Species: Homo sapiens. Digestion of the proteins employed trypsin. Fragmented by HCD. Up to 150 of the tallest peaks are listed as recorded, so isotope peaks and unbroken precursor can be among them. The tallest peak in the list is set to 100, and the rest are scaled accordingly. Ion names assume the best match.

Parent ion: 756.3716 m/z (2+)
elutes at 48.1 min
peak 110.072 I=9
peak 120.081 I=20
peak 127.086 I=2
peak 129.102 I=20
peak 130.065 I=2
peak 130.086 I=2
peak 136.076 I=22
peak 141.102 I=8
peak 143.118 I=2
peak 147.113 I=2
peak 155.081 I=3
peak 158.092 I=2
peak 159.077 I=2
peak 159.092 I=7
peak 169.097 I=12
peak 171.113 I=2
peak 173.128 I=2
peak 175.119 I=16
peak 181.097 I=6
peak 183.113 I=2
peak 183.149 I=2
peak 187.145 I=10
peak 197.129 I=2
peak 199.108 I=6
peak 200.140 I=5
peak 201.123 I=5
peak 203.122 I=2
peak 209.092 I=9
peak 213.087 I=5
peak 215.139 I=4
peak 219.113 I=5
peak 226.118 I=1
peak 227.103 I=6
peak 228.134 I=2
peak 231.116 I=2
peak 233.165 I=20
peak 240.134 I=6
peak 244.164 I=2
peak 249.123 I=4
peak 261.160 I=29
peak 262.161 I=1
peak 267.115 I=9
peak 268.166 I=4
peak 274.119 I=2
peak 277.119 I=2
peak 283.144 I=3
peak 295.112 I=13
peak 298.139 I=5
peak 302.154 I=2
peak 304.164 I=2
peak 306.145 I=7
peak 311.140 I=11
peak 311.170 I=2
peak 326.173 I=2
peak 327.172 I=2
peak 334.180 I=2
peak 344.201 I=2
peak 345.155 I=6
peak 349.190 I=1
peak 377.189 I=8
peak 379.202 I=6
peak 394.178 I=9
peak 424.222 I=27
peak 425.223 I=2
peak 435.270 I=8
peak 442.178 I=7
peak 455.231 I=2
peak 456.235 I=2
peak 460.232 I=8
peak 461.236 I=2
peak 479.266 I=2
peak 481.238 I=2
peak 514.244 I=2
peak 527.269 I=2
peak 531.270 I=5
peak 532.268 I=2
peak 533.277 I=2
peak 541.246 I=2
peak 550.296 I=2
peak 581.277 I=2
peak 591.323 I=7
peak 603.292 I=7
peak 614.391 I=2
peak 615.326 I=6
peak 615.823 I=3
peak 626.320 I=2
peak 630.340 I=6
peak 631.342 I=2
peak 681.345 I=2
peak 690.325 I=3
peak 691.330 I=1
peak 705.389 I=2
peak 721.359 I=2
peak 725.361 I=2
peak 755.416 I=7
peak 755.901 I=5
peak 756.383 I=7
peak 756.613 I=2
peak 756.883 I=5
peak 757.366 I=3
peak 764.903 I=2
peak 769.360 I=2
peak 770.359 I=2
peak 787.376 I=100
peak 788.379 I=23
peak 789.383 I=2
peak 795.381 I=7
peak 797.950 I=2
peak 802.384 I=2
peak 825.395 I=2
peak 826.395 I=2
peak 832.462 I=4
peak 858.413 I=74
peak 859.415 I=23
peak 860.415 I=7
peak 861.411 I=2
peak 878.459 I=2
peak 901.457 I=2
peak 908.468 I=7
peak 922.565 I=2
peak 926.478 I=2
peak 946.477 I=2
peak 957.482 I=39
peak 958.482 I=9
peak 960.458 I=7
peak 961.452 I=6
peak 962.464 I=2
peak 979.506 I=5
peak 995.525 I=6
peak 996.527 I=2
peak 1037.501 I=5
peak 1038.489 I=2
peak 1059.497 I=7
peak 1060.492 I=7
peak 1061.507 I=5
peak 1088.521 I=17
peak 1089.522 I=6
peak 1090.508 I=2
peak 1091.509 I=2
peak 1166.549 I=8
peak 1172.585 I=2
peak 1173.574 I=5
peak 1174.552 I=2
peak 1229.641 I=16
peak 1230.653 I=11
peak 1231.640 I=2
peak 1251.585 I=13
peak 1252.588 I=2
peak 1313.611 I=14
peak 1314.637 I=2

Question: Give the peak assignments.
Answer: 175.119 is y(1) | 603.292 is y(5) | 690.325 is y(6) | 787.376 is y(7) | 858.413 is y(8) | 957.482 is y(9) | 1088.521 is y(10) | 1251.585 is y(11) | 261.160 is b(2) | 424.222 is b(3) | 725.361 is b(6) | 158.092 is y(1)-NH3 | 769.360 is y(7)-H2O | 233.165 is a(2) | 141.102 is int AP-CO | 143.118 is int VA-CO | 169.097 is int AP | 171.113 is int VA | 199.108 is int PE-CO | 203.122 is int MV-CO | 209.092 is int PE-H2O | 227.103 is int PE | 231.116 is int MV | 267.115 is int YM-CO | 268.166 is int VAP | 283.144 is int FY-CO | 295.112 is int YM | 298.139 is int PEA | 302.154 is int MVA | 311.140 is int FY | 394.178 is int YMV | 442.178 is int FYM | 541.246 is int FYMV | 120.081 is immonium F | 136.076 is immonium Y | 262.161 is b(2) 13C | 425.223 is b(3) 13C | 691.330 is y(6) 13C | 788.379 is y(7) 13C | 789.383 is y(7) 13C2 | 859.415 is y(8) 13C | 860.415 is y(8) 13C2 | 861.411 is y(8) 13C3 | 958.482 is y(9) 13C | 1089.522 is y(10) 13C | 1252.588 is y(11) 13C

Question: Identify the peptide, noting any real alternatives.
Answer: LFYMVAPSPEAMR [99%]

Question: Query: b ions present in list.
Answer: b2, b3 and b6.